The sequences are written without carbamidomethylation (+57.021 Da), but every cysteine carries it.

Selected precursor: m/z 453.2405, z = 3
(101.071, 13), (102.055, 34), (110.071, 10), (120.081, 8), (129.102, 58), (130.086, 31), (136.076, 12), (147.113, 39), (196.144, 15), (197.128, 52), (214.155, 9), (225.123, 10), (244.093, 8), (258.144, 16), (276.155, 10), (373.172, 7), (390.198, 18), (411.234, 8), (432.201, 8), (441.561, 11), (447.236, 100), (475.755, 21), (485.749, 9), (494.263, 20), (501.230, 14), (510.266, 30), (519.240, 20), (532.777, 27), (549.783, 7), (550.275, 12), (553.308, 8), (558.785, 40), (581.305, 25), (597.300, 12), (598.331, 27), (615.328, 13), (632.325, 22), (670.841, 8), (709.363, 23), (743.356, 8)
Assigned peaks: precursor-H2O³⁺ (447.236), y1-H2O (129.102), y9²⁺ (558.785), y1 (147.113), immonium E (102.055), y1-NH3 (130.086), b4-NH3 (510.266), b5 (598.331), b9-H2O²⁺ (532.777), b5-NH3 (581.305), b6-NH3 (709.363), y5 (632.325), b8-H2O²⁺ (475.755), y4 (519.240), y8²⁺ (494.263), y3 (390.198), y2-H2O (258.144), y4-H2O (501.230), a1 (101.071), y10²⁺ (615.328), b10-H2O²⁺ (597.300), y9-NH3²⁺ (550.275), y2 (276.155), b2-NH3 (225.123), a2 (214.155), y8-NH3²⁺ (485.749), y6-NH3 (743.356), int(EN) (244.093), b7-H2O²⁺ (411.234), y3-NH3 (373.172), y9-H2O²⁺ (549.783)
Potential peptides:
- QLERAQLENEK [0.99]
PTMs: none; Calculated monoisotopic mass: 1356.6997 Da; Precursor mass error: -0.1 ppm; Intensity explained: 84%; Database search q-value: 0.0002; From protein: Radixin (RDX, P35241); Location: 317-327; Observed mass: 1356.700 Da

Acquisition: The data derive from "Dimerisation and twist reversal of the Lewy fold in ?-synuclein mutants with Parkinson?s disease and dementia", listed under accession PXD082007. Sample origin: Homo sapiens. Sample conditions: material: brain; extract: sarkosyl-insoluble fraction; method: label-free LC-MS/MS, Q Exactive Plus. Cleavage enzyme: trypsin. Fragmentation was done with HCD.